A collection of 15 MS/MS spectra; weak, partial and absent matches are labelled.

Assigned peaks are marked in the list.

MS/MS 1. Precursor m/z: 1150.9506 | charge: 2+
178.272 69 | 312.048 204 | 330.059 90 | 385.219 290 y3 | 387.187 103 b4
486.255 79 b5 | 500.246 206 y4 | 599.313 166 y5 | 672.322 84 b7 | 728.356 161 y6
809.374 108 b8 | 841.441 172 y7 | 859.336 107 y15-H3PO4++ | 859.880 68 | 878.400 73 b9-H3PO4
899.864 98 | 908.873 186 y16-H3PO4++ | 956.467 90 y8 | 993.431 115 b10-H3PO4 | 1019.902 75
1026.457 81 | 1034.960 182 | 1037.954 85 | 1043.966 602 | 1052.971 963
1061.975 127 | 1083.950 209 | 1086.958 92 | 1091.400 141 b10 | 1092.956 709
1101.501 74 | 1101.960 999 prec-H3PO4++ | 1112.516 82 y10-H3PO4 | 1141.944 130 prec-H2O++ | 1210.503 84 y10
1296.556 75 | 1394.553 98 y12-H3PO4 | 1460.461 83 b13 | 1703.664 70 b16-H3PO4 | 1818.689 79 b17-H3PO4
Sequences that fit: {"SALDVGEHS(ph)DSS(ph)DIEVDHTK": "60%", "SALDVGEHS(ph)DS(ph)SDIEVDHTK": "40%"}
Same sequence; the site is what is uncertain.
Observed mass: 2299.887 Da

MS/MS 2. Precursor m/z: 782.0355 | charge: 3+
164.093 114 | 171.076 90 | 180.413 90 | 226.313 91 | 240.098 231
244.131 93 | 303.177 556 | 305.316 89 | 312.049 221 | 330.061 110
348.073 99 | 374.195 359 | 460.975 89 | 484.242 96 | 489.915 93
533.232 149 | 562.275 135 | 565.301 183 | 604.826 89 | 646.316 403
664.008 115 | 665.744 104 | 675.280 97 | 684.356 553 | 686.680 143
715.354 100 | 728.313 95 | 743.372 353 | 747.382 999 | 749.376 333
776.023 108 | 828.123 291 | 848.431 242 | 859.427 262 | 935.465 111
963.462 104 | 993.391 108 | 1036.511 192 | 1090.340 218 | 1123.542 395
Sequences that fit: unidentified
Observed mass: 2343.085 Da

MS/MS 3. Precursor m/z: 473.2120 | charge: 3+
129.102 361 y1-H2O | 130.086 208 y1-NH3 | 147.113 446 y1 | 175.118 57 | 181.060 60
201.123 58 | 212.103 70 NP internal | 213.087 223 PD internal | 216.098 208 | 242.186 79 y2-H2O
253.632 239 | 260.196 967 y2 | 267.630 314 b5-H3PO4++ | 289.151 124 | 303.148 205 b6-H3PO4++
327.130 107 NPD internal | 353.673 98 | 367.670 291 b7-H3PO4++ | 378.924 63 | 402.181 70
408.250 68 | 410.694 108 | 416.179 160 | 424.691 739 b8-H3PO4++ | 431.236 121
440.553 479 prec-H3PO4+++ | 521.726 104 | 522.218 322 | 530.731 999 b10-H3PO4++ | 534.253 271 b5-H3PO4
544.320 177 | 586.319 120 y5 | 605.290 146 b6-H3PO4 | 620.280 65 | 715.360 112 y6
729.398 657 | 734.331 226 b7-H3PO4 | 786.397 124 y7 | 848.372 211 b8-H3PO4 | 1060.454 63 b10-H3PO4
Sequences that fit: {"NS(ph)RGHAENPDIK": "99%"}
Monoisotopic mass: 1416.6147 Da | Observed mass: 1416.614 Da | Residues whose order the peaks leave open: N1-H5, N8-D10

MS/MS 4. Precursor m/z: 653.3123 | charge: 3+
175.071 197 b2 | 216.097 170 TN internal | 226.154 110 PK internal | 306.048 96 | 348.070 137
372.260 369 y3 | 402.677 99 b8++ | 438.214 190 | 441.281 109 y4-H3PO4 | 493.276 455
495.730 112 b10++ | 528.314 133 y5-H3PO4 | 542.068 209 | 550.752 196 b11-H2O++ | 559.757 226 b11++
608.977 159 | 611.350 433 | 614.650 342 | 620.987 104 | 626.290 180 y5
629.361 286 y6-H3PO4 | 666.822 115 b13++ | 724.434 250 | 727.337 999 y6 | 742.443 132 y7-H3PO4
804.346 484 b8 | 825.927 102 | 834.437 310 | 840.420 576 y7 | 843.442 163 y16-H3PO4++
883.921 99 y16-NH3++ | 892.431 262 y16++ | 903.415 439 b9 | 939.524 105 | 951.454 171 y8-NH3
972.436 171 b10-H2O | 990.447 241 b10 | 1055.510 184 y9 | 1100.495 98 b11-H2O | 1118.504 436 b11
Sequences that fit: {"SSGTNNKDVSQITSS(ph)PKK": "98%"}
Monoisotopic mass: 1956.9154 Da | Observed mass: 1956.915 Da | Residues whose order the peaks leave open: G3-D8, S14-S15, P16-K18

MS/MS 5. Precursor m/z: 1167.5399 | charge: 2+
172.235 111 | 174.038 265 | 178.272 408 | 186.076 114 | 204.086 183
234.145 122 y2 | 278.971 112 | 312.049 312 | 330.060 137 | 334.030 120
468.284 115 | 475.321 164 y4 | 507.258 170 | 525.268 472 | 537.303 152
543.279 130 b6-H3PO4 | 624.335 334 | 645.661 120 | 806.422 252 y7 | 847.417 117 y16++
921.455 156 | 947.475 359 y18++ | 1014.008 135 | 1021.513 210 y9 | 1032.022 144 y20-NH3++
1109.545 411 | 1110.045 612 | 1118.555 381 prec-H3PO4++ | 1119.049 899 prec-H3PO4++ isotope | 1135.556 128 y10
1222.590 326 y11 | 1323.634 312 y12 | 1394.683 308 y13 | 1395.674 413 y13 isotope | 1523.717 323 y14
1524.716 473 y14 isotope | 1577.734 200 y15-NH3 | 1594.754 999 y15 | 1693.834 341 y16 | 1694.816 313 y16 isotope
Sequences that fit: {"S(ph)SSVSLVAEATSNTNSEDKLSK": "60%", "SS(ph)SVSLVAEATSNTNSEDKLSK": "20%", "SSS(ph)VSLVAEATSNTNSEDKLSK": "15%"}
Same sequence; the site is what is uncertain.
Observed mass: 2333.065 Da

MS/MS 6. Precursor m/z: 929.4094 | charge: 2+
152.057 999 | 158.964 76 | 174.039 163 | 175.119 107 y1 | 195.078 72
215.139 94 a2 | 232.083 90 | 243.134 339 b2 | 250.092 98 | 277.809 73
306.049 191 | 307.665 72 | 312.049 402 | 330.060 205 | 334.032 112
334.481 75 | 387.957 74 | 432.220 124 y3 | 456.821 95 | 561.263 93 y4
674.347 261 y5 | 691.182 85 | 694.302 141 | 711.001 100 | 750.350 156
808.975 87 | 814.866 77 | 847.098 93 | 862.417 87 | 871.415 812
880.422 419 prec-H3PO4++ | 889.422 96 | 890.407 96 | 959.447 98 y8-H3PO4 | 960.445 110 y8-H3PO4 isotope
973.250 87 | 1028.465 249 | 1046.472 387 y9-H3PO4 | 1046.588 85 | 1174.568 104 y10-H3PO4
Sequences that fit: {"IEIDDKSS(ph)TDLEQER": "80%", "IEIDDKS(ph)STDLEQER": "10%", "IEIDDKSST(ph)DLEQER": "5%"}
Same sequence; the site is what is uncertain.
Observed mass: 1856.804 Da

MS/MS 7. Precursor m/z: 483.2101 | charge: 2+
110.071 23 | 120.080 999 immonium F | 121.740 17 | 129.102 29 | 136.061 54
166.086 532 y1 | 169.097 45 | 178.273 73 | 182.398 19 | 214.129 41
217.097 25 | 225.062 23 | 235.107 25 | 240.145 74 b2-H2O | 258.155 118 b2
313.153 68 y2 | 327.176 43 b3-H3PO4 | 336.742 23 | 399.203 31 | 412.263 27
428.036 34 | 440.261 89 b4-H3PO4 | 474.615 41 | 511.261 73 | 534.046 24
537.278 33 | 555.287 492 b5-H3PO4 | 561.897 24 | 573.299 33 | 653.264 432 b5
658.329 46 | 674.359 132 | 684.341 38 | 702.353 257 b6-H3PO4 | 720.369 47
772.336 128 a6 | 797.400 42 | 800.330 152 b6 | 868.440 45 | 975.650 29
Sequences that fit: {"RTS(ph)LDFF": "95%"}
Monoisotopic mass: 964.4055 Da | Observed mass: 964.406 Da | Residues whose order the peaks leave open: R1-T2, S3-D5

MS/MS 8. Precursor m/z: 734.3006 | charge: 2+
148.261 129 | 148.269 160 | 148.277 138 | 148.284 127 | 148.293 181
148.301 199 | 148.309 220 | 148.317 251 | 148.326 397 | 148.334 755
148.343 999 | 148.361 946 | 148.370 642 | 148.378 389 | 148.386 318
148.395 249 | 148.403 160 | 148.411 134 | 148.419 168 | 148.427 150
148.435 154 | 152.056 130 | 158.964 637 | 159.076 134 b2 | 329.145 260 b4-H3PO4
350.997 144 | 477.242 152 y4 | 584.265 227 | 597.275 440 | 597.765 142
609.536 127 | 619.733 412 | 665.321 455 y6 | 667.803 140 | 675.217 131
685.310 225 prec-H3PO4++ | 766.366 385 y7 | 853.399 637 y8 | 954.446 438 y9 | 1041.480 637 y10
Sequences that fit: {"SAS(ph)TSTSTSTSTNR": "65%", "SAST(ph)STSTSTSTNR": "20%", "S(ph)ASTSTSTSTSTNR": "15%"}
Same sequence; the site is what is uncertain.
Observed mass: 1466.587 Da

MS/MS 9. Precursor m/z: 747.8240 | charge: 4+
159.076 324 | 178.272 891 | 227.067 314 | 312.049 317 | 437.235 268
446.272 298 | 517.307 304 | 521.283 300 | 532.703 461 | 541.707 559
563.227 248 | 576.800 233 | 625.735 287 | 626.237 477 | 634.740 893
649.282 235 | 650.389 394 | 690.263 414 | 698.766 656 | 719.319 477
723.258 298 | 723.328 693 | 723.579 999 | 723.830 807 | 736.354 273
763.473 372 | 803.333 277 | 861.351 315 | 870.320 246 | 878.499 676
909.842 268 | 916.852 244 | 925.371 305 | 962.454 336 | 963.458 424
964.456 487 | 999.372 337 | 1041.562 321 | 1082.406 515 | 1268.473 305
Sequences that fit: not identified
Observed mass: 2987.267 Da

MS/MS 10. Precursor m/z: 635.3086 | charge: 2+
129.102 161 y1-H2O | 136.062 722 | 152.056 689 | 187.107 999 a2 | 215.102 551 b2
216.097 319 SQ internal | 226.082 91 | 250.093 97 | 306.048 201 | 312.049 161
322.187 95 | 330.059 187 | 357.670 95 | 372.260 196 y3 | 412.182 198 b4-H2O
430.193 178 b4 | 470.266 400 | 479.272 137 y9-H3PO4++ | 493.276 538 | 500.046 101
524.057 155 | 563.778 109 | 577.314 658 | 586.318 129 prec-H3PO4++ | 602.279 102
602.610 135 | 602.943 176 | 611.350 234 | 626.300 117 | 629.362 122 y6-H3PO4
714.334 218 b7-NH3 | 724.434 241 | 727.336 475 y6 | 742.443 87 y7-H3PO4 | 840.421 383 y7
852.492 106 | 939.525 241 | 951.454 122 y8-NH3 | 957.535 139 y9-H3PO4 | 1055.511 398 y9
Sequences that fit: {"DVSQITSS(ph)PKK": "80%", "DVSQITS(ph)SPKK": "15%"}
Same sequence; the site is what is uncertain.
Observed mass: 1268.603 Da

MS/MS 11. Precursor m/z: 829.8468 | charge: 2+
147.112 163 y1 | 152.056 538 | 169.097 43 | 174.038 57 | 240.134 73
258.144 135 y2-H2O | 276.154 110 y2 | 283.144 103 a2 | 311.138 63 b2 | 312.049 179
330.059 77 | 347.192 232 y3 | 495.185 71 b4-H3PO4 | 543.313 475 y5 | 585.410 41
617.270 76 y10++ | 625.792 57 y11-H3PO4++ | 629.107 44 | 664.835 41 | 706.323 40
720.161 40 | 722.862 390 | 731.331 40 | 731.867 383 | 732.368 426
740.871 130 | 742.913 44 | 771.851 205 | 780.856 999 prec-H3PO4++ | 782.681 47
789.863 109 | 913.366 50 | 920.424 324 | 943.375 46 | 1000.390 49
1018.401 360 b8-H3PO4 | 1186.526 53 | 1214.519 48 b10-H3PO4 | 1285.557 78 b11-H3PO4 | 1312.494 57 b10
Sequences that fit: {"YFDS(ph)VRST(ph)PVAEK": "65%", "YFDS(ph)VRS(ph)TPVAEK": "20%", "YFDSVRS(ph)T(ph)PVAEK": "10%"}
Same sequence; the site is what is uncertain.
Observed mass: 1657.679 Da

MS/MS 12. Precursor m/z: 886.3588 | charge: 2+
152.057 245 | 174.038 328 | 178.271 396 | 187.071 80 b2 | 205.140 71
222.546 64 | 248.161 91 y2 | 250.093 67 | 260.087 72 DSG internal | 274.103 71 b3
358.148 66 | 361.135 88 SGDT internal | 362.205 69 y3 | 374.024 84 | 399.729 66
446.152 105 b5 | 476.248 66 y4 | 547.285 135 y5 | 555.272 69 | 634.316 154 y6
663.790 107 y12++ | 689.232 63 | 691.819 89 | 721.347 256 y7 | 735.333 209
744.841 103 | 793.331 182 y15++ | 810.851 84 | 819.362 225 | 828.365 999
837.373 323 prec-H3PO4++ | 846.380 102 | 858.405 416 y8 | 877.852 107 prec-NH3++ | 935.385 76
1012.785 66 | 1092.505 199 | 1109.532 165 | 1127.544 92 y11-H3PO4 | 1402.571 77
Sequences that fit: {"ADSGDTS(ph)SIHSSANNTK": "55%", "ADSGDTSS(ph)IHSSANNTK": "30%", "ADSGDT(ph)SSIHSSANNTK": "10%"}
Same sequence; the site is what is uncertain.
Observed mass: 1770.703 Da

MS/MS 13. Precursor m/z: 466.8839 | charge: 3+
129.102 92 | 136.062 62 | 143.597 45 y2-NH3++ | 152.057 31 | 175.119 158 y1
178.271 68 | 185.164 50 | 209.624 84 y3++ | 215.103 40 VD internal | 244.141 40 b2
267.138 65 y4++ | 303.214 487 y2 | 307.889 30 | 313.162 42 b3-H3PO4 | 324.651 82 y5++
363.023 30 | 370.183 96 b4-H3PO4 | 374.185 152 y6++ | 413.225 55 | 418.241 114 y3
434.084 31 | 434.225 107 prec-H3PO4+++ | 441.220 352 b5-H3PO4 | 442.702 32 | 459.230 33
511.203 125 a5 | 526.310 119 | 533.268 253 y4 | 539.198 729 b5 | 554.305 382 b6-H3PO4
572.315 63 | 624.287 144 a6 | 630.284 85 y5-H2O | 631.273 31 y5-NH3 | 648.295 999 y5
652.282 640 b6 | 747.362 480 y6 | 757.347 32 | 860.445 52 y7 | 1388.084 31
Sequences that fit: {"RSS(ph)GALVDDDKR": "85%", "RS(ph)SGALVDDDKR": "10%"}
Same sequence; the site is what is uncertain.
Monoisotopic mass: 1397.6300 Da | Observed mass: 1397.630 Da | Residues whose order the peaks leave open: R1-S2, S3-A5

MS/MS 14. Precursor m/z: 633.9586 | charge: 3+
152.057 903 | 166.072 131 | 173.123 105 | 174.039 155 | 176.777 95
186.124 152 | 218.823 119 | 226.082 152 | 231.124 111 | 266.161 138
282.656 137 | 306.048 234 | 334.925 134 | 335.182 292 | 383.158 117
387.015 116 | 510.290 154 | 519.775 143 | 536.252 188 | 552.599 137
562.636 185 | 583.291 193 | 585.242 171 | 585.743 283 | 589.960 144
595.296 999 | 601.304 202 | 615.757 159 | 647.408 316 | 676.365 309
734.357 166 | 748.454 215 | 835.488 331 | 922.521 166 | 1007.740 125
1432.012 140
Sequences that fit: none found
Observed mass: 1898.854 Da

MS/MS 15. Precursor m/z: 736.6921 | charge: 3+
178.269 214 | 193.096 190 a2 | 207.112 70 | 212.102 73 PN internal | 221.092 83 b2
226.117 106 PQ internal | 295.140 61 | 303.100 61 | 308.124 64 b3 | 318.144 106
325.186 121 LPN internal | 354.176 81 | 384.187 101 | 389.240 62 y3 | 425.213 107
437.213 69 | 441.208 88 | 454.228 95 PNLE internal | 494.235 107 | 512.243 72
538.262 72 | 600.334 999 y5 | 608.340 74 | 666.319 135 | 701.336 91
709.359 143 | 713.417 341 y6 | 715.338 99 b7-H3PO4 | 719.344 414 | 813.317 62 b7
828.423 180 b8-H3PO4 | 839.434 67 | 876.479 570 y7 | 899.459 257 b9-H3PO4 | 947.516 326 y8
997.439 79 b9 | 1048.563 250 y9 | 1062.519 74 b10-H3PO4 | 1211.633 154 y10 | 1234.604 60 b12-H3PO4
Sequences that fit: {"GYSIS(ph)PQIAYTAYLPNLEK": "98%"}
Monoisotopic mass: 2207.0552 Da | Observed mass: 2207.054 Da | Residues whose order the peaks leave open: G1-Y2, I4-Q7, I8-A9, P15-N16, L17-K19

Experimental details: The study covers Saccharomyces cerevisiae and Homo sapiens. The mass spectrometer used for acquisition was Orbitrap Fusion Lumos.